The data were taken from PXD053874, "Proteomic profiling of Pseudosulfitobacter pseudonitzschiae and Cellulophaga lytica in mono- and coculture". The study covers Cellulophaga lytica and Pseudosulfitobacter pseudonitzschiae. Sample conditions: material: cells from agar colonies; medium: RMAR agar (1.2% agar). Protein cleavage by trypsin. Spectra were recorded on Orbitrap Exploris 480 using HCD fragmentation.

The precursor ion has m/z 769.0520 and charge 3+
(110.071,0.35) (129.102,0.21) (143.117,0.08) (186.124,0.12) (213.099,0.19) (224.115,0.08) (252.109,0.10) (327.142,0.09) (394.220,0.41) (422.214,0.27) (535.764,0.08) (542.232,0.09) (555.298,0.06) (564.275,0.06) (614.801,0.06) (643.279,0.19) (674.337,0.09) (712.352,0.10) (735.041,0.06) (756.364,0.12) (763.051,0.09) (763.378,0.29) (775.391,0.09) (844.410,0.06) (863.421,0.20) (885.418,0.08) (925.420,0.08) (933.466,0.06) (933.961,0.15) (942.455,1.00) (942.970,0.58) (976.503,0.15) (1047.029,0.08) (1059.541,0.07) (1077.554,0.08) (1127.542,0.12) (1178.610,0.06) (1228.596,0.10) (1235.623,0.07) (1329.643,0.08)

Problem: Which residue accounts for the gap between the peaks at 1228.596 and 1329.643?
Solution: A difference of 101.047 is observed; it matches threonine (T), residue mass 101.048.

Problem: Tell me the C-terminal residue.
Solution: Glycine, symbol G.

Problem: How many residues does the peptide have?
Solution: 22 residues.

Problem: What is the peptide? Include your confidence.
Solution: GINHPVMNITTGKGEITSQNHG (confidence 0.99)

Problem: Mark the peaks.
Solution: 110.071 [immonium H] | 143.117 [a2] | 186.124 [internal GK] | 213.099 [y2] | 224.115 [internal NH-CO] | 252.109 [internal NH] | 327.142 [y3] | 394.220 [a4] | 422.214 [b4] | 535.764 [y10++] | 542.232 [y5] | 555.298 [internal PVMNI] | 564.275 [y11++] | 614.801 [y12++] | 643.279 [y6] | 674.337 [y19+++] | 712.352 [y20+++] | 756.364 [y7] | 763.051 [parent-H2O+++] | 763.378 [parent-NH3+++] | 775.391 [b15++] | 844.410 [y16++] | 863.421 [b8] | 933.466 [y18-H2O++] | 933.961 [y18-NH3++] | 976.503 [b9] | 1047.029 [b20++] | 1059.541 [b10-H2O] | 1077.554 [b10] | 1127.542 [y11] | 1178.610 [b11] | 1228.596 [y12] | 1235.623 [b12] | 1329.643 [y13]